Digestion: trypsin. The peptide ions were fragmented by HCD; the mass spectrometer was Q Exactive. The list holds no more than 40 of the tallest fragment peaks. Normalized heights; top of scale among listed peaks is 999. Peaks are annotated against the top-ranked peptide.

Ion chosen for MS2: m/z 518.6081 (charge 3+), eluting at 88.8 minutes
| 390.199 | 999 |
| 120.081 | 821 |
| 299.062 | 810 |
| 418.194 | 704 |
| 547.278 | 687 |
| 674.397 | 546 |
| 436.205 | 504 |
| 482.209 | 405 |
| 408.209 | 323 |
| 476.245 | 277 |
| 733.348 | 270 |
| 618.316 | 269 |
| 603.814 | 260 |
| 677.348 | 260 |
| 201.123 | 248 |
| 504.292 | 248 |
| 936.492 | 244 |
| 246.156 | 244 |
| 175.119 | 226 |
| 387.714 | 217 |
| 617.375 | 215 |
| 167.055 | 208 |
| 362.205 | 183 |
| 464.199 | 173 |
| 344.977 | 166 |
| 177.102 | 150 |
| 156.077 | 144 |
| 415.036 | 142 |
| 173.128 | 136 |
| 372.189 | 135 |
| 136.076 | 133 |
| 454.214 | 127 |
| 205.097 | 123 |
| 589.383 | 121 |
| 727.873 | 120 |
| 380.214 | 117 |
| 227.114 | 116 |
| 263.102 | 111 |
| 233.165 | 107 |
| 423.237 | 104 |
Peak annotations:
b_2-NH3^2+	120.081
y_1	175.119
y_2	246.156
int TFL	362.205
y_4	476.245
b_4	504.292
y_5	547.278
a_5	589.383
b_5	617.375
y_6	618.316
b_6	674.397
y_7	733.348
b_8	936.492
Suggested sequence: RVTFLGFDAATEAR
Match probability: 0.99
PTMs: none
Chemical formula: C69H108N20O21
Calculated monoisotopic mass: 1552.7998 Da
Matched intensity: 38%
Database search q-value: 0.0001
Precursor neutral mass: 1552.802 Da